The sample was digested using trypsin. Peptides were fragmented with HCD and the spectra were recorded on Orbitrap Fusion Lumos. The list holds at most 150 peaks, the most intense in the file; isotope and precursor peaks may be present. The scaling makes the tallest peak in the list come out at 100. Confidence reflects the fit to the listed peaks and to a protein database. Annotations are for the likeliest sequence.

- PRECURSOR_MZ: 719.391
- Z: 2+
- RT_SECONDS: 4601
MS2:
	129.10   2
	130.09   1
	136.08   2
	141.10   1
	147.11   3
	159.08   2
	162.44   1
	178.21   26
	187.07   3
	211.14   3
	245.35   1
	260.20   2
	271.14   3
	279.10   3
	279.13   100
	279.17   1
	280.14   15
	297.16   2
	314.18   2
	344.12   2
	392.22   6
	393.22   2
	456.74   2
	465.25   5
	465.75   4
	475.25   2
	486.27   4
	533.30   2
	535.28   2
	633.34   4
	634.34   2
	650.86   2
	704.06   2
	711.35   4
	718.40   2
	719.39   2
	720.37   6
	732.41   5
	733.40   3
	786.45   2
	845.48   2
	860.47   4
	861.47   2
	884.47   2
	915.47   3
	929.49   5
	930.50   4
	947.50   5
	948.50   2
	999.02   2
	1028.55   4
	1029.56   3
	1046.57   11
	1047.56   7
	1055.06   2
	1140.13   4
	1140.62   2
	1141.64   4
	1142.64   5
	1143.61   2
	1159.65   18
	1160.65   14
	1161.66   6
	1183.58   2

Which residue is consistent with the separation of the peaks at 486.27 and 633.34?
A residue mass of 147.07, that of phenylalanine (F), matches the observed gap of 147.07.

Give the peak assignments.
{"279.13": "y2 +PY", "392.22": "y3 +L", "486.27": "b4", "633.34": "b5 +F", "732.41": "b6 +V", "860.47": "b7 +Q", "947.50": "b8 +S", "1046.57": "b9 +V", "1159.65": "b10 +L", "929.49": "b8-H2O", "465.25": "b8-H2O^2", "1028.55": "b9-H2O", "1141.64": "b10-H2O", "1142.64": "b10-NH3", "719.39": "prec^2", "211.14": "LP internal", "136.08": "immonium Y", "280.14": "y2 M+1", "393.22": "y3 M+1", "465.75": "b8-H2O^2 M+1", "634.34": "b5 M+1", "861.47": "b7 M+1", "930.50": "b8-H2O M+1", "948.50": "b8 M+1", "1029.56": "b9-H2O M+1", "1160.65": "b10 M+1", "1161.66": "b10 M+2"}

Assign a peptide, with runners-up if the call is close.
SK[GG]GVFVQSVLPY (99%)

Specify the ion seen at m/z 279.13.
The identity of the m/z 279.13 peak is y2: the last 2 residues (PY), charge 1+.

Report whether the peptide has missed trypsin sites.
Count: 0.